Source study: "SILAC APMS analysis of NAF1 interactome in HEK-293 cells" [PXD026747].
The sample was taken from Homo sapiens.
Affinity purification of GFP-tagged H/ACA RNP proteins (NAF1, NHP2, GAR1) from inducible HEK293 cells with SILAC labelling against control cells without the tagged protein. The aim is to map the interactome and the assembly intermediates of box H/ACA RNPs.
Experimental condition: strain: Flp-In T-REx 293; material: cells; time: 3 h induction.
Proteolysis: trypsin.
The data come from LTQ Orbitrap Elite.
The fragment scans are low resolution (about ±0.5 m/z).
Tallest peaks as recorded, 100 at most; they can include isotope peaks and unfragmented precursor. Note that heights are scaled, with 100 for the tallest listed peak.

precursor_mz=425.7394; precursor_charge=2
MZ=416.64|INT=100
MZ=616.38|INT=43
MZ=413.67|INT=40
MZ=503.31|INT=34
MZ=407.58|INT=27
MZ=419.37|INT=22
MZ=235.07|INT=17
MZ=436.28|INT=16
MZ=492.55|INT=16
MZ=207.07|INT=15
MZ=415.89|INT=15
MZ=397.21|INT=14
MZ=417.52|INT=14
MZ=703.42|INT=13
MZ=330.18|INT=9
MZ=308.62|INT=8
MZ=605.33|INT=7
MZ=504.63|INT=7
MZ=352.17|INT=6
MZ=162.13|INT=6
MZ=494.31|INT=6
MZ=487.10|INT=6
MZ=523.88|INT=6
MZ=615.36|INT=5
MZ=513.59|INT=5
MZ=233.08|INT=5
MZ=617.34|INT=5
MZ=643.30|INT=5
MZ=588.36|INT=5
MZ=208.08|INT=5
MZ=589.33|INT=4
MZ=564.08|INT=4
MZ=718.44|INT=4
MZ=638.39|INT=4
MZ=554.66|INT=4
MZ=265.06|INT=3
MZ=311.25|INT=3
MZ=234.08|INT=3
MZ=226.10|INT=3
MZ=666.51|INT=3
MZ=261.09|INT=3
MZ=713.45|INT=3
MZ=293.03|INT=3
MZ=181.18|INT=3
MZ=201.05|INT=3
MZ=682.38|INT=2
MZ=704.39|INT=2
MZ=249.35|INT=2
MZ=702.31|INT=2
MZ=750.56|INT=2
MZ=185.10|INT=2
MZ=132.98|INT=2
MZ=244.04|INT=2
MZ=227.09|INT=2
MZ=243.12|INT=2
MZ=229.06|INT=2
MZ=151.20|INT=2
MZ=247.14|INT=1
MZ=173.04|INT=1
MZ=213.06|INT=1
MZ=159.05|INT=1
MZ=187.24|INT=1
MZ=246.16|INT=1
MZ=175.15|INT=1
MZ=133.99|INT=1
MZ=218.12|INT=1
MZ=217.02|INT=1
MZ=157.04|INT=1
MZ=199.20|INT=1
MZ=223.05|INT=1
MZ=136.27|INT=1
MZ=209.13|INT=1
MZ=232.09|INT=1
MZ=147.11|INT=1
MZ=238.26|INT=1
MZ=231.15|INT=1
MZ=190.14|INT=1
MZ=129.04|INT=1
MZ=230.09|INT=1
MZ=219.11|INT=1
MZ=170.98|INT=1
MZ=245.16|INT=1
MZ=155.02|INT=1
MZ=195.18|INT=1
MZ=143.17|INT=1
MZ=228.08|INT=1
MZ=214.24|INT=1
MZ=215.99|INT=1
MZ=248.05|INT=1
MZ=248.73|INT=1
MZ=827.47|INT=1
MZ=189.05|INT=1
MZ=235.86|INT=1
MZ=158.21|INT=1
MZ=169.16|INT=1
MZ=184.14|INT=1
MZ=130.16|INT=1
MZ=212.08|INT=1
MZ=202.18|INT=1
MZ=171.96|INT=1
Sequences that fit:
1) FSISAHGK[+4.0251] (confidence 0.99)
PTMs: a SILAC label on K8 | Elemental formula: C38H55[2H]4N11O11 | Precursor error: -0.5 ppm | Intensity explained: 44% | Cleavages seen: 4 of 7 | Order taken from the database: S4-H6, G7-K8
Annotated peaks: 207.07 a2, 235.07 b2, 330.18 b3-H2O, 352.17 y7++, 416.64 precursor-H2O++, 503.31 y5, 615.36 a6, 616.38 y6, 617.34 y6 13C, 643.30 b6, 682.38 b7-H2O, 703.42 y7, 704.39 y7 13C